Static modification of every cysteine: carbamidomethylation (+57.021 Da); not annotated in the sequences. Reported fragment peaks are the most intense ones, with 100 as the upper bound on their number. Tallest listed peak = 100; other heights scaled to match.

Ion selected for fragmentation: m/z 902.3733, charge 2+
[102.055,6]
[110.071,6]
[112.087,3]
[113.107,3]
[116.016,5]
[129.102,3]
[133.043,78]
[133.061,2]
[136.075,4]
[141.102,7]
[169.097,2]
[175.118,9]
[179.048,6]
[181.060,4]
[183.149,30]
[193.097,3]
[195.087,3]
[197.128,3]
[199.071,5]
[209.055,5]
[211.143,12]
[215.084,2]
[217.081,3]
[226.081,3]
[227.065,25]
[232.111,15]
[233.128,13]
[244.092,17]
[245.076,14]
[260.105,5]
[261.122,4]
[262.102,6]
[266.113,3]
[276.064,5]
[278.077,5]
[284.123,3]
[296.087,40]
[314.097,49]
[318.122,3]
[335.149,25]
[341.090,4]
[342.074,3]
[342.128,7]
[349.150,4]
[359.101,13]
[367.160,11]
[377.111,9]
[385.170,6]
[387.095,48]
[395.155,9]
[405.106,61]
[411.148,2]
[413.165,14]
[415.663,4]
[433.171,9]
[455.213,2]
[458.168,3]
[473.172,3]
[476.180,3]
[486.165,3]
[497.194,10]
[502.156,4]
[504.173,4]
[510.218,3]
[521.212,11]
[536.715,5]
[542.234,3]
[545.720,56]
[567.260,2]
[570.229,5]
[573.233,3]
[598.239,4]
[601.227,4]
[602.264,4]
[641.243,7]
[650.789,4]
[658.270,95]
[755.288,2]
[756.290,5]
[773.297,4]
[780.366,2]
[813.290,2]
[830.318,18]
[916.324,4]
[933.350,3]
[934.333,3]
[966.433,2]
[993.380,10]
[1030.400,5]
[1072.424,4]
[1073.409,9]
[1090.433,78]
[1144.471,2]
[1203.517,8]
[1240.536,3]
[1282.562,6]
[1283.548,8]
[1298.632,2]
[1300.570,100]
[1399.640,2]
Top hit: EDCVPLPYGDHGECR
Probability correct: 99%
Lower-ranked matches: none close
Mods: only the fixed ones; Chemical formula: C74H110N22O27S2; Mass error: -1.8 ppm; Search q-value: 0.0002; Stretches of unproven order: E1-D2, G12-E13
Marked peaks:
1300.570: y11
658.270: y5
133.043: imm. C(cam)
1090.433: y9
405.106: b3
545.720: y9++
387.095: b3-H2O
183.149: int(PL-CO)
227.065: b2-H2O
335.149: y2
830.318: y7
232.111: int(CV-CO)
245.076: b2
233.128: int(PY-CO)
211.143: int(PL)
521.212: y4
993.380: y8
497.194: y8++
175.118: y1
377.111: a3
1073.409: y9-NH3
433.171: int(PYGD)
1203.517: y10
641.243: y5-NH3
110.071: imm. H
1282.562: y11-H2O
102.055: a1
570.229: int(PYGDH)
276.064: int(DC)
260.105: int(CV)
536.715: y9-H2O++
261.122: int(PY)
136.075: imm. Y
415.663: y7++
602.264: y10++
601.227: b5
1072.424: y9-H2O
773.297: y6
650.789: y11++
504.173: b4
197.128: int(VP)
476.180: a4
573.233: a5
318.122: y2-NH3
195.087: int(HG)
486.165: b4-H2O
217.081: a2
112.087: imm. R-NH3
1399.640: y12
813.290: y7-NH3
755.288: y6-H2O

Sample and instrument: This sample is of Rattus norvegicus origin. Sample conditions: method: nanoLC-MS/MS, data-dependent acquisition, label-free. The digestion used trypsin.